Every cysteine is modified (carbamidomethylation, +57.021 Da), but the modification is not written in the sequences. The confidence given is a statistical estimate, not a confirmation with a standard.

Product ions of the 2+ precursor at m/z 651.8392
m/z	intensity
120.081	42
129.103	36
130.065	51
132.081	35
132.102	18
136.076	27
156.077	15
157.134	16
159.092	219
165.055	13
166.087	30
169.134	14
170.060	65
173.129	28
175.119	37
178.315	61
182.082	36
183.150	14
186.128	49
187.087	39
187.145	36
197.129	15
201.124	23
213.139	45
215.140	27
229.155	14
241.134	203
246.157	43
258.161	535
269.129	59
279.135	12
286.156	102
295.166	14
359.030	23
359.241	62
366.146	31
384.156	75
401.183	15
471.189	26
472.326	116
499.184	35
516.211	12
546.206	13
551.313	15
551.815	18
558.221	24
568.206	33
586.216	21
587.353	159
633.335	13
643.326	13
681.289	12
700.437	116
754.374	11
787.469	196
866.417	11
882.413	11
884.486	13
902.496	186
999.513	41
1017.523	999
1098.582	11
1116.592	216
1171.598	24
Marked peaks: 159.092 = immonium W; 173.129 = internal SL-CO; 175.119 = y1; 201.124 = internal SL; 246.157 = y2; 258.161 = a2; 286.156 = b2; 359.241 = y3; 401.183 = b3; 472.326 = y4; 516.211 = b4; 587.353 = y5; 643.326 = parent-NH3++; 700.437 = y6; 787.469 = y7; 884.486 = y8-H2O; 902.496 = y8; 999.513 = y9-H2O; 1017.523 = y9; 1098.582 = y10-H2O; 1116.592 = y10
Possible peptides:
  WVDDSLDIIAR (prob. 99%)
Mods: none; Theoretical neutral mass: 1301.6616 Da; Matched intensity: 69%; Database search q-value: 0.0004; Stretches of unproven order: none

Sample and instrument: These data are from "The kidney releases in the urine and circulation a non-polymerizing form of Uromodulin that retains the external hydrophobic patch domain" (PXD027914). The sample material stems from Homo sapiens. Recorded for this sample: method: Orbitrap Fusion Lumos, chymotrypsin digest, EThcD. Proteins were digested with chymotrypsin. Fragmentation type: HCD.